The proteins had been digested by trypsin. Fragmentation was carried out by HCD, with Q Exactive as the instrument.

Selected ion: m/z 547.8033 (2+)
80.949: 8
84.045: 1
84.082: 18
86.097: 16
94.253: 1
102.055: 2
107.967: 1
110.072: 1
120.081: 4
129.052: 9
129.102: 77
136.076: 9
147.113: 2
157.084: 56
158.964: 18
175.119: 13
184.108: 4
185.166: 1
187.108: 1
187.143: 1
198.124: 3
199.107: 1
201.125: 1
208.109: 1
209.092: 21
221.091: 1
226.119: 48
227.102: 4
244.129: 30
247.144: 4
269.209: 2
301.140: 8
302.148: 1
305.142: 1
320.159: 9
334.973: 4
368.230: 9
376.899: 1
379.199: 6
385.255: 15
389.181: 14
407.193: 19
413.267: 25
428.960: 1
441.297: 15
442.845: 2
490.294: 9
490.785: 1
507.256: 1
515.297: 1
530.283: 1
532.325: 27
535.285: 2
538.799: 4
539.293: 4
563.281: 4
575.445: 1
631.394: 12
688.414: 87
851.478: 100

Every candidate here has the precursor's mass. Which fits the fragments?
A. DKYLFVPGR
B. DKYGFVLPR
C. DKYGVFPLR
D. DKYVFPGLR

DKYGVFPLR, choice C. Totals of matched b and y ions: 6 for A, 8 for B, 10 for C and 6 for D.

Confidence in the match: almost certain
Assigned peaks: y1 at 175.119, y3 at 385.255, y4 at 532.325, y5 at 631.394, y6 at 688.414, y7 at 851.478, y8++ at 490.294, b2 at 244.129, b3 at 407.193, b5 at 563.281, y3-NH3 at 368.230, y4-NH3 at 515.297, b2-H2O at 226.119, b2-NH3 at 227.102, b3-H2O at 389.181, a3 at 379.199, a5 at 535.285, precursor-H2O++ at 538.799, precursor-NH3++ at 539.293, int YG at 221.091, int VF at 247.144, int YGV at 320.159, immonium K-NH3 at 84.082, immonium L/I at 86.097, immonium F at 120.081, immonium Y at 136.076